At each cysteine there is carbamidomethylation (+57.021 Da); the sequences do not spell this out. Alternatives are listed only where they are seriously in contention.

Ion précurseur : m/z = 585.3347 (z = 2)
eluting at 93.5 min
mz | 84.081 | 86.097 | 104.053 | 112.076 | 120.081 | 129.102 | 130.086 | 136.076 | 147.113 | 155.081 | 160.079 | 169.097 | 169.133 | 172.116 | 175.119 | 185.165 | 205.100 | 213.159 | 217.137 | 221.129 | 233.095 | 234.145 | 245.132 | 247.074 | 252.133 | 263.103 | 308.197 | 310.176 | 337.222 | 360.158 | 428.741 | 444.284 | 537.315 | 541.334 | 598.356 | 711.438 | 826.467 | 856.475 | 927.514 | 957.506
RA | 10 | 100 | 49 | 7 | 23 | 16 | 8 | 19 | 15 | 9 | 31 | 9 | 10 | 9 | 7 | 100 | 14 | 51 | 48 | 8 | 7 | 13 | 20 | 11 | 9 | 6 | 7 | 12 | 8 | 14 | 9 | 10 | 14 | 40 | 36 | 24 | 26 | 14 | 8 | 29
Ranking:
#1 VLMDLGPPISK - 99%
Modified residues: none
Formula: C53H92N12O15S
Monoisotopic mass: 1168.6526 Da
Share of listed intensity explained: 75%
Measured neutral mass: 1168.655 Da
Annotated peaks: y1 = 147.113, y2 = 234.145, y4 = 444.284, y5 = 541.334, y6 = 598.356, y7 = 711.438, y8 = 826.467, y9 = 957.506, b2 = 213.159, y1-H2O = 129.102, y1-NH3 = 130.086, a2 = 185.165, int GP = 155.081, int LM-CO = 217.137, int LM = 245.132, int MD = 247.074, int GPP = 252.133, int PPI = 308.197, int LMD = 360.158, imm. K-NH3 = 84.081, imm. L/I = 86.097, imm. M = 104.053

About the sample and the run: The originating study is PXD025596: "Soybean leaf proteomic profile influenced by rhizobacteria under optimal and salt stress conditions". Taxonomy: Glycine max. Conditions of this sample: material: leaf; setting: growth chamber, vermiculite; time: 28 days after planting. Proteolysis: trypsin. Data acquired on Q Exactive HF.